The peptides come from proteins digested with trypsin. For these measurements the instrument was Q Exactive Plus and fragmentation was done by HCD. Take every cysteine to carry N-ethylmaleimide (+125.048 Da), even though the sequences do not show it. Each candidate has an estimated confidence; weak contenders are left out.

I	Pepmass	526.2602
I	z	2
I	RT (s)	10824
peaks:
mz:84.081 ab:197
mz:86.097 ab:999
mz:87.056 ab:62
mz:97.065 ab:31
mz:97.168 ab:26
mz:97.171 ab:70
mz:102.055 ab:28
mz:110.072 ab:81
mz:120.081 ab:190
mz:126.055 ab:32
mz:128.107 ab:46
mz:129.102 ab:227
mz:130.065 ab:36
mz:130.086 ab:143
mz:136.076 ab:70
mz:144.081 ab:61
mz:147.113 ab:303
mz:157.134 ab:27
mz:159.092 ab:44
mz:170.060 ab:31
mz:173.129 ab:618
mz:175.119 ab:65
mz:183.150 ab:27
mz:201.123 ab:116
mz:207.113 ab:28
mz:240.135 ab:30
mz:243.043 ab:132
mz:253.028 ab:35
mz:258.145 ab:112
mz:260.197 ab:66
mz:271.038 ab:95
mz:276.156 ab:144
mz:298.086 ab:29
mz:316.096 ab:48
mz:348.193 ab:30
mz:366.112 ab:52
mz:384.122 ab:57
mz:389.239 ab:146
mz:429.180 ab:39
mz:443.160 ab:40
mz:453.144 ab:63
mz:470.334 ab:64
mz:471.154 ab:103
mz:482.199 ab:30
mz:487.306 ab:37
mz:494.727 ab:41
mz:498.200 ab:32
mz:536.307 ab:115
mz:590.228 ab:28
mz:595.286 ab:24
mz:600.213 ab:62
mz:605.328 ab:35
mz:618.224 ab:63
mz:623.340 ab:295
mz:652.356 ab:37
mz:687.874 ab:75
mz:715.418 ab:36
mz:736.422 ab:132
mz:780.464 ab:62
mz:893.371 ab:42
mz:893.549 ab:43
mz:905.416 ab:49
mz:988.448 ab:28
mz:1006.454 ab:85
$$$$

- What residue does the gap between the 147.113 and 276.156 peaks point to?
  The distance between the peaks is 129.043, which fits the residue mass of glutamate (E), 129.043.

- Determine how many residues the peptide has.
  8 amino acid residues.

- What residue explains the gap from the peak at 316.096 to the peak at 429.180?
  The interval measures 113.084 and matches leucine or isoleucine (L/I), residue mass 113.084.

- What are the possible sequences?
  CSLSFLEK (prob. 99%)

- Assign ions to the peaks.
  84.081: immonium K-17, 86.097: immonium L/I, 102.055: immonium E, 120.081: immonium F, 129.102: y1-18, 130.086: y1-17, 147.113: y1, 173.129: int. SL-28, 201.123: int. SL, 258.145: y2-18, 276.156: y2, 298.086: b2-18, 316.096: b2, 348.193: int. LSF, 389.239: y3, 429.180: b3, 498.200: b4-18, 536.307: y4, 605.328: y5-18, 623.340: y5, 736.422: y6, 905.416: b7